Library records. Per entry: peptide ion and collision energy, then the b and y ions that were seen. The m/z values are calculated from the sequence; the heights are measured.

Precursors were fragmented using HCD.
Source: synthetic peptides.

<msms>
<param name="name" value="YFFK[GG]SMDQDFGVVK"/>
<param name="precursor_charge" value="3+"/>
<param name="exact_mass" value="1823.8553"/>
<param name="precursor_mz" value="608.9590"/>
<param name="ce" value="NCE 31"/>
<mass>147.113 173.128 246.181 311.139 345.250 402.271 549.340 664.366 684.335 700.345 757.869 787.377 792.425 831.403 907.452 1038.492 1125.525</mass>
<rel>67 28 77 87 17 37 62 64 65 15 100 18 43 22 64 29 88</rel>
<ion>"y1" "y3²⁺" "y2" "b2" "y3" "y4" "y5" "y6" "y11²⁺" "b4" "y12²⁺" "b5" "y7" "y13²⁺" "y8" "y9" "y10"</ion>
</msms>

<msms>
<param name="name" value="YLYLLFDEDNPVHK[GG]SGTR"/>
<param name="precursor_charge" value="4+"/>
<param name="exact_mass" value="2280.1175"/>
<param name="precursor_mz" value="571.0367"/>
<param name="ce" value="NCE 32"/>
<mass>175.119 277.155 332.518 333.188 400.212 420.220 440.218 449.746 498.273 539.253 553.302 555.294 612.808 662.358 666.386 669.327 677.329 734.842 799.417 808.377 864.919 898.485 921.461 995.538 1109.581 1224.608</mass>
<rel>8 100 4 12 29 33 67 8 71 5 35 39 39 35 14 12 36 96 58 58 37 9 7 29 5 2</rel>
<ion>"y1" "b2" "y8³⁺" "y3" "y6²⁺" "y4" "b3" "y7²⁺" "y8²⁺" "y13³⁺" "b4" "y9²⁺" "y10²⁺" "y5" "b5" "b16³⁺" "y11²⁺" "y12²⁺" "y6" "y13²⁺" "y14²⁺" "y7" "y15²⁺" "y8" "y9" "y10"</ion>
</msms>

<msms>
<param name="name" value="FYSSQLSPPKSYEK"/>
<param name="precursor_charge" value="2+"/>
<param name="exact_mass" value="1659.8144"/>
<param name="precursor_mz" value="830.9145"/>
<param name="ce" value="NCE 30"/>
<mass>147.113 276.155 311.139 398.171 439.219 526.251 588.817 613.262 632.333 654.346 675.849 726.346 751.398 757.380 757.862 813.378 848.451 935.483 1048.567 1176.626 1222.610 1263.658 1350.690 1385.674 1514.716</mass>
<rel>7 5 22 9 4 13 3 7 11 2 23 8 11 9 4 9 100 64 31 8 3 9 19 2 2</rel>
<ion>"y1" "y2" "b2" "b3" "y3" "y4" "y10²⁺" "b5" "y11²⁺" "y5" "y12²⁺" "b6" "y6" "y13²⁺" "b13²⁺" "b7" "y7" "y8" "y9" "y10" "b11" "y11" "y12" "b12" "b13"</ion>
</msms>

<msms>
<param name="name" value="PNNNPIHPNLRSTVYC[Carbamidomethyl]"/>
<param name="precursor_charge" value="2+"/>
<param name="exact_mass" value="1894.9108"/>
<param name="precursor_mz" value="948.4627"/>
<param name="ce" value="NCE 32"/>
<mass>179.048 212.103 326.146 342.112 440.189 441.180 537.242 623.803 650.326 728.376 728.872 777.910 785.361 787.385 842.915 859.442 898.445 1012.488 1109.541 1111.564 1246.600 1359.684 1456.737</mass>
<rel>12 14 17 10 27 4 13 5 6 6 9 6 3 22 4 8 4 4 100 10 33 6 21</rel>
<ion>"y1" "b2" "b3" "y2" "b4" "y3" "b5" "y10²⁺" "b6" "b13²⁺" "y12²⁺" "b14²⁺" "y6" "b7" "y14²⁺" "b15²⁺" "y7" "y8" "y9" "b10" "y10" "y11" "y12"</ion>
</msms>

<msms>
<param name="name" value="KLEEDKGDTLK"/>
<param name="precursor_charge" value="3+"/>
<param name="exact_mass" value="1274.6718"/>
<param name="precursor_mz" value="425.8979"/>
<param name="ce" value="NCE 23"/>
<mass>147.113 242.186 260.197 331.198 361.245 371.229 388.711 453.232 458.225 476.271 500.271 508.748 517.754 533.293 565.290 574.296 615.298 661.388 743.393 776.415 905.457 915.442</mass>
<rel>25 5 2 16 16 5 54 7 14 4 14 21 32 37 14 100 13 3 2 2 4 2</rel>
<ion>"y1" "b2" "y2" "y6²⁺" "y3" "b3" "y7²⁺" "y8²⁺" "b8²⁺" "y4" "b4" "b9²⁺" "y9²⁺" "y5" "b10²⁺" "y10²⁺" "b5" "y6" "b6" "y7" "y8" "b8"</ion>
</msms>